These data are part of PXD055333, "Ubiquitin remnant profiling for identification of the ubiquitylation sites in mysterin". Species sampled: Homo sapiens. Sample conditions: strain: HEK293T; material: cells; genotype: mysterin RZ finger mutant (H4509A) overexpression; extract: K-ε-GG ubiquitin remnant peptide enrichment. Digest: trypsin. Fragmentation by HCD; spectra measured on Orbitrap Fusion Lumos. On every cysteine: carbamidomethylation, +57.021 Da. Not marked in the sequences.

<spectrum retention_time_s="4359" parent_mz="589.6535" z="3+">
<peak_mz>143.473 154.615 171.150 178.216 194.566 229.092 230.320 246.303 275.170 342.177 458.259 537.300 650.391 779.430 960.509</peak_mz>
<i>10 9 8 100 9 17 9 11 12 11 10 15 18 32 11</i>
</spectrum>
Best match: NNLQK[GG]YIEIYVQK [firm, 99%]
PTMs: a diglycine remnant of ubiquitin on K5 | Formula: C80H127N21O24 | Calculated mass: 1765.9363 Da | Share of listed intensity explained: 38% | Bonds covered: 6 of 12 | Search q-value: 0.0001 | Protein: Clathrin heavy chain 1 (CLTC, Q00610) | Species: Homo sapiens | Precursor neutral mass: 1765.939 Da
Fragment annotation: 275.170 -> y2; 537.300 -> y4; 650.391 -> y5; 779.430 -> y6; 229.092 -> b2; 342.177 -> b3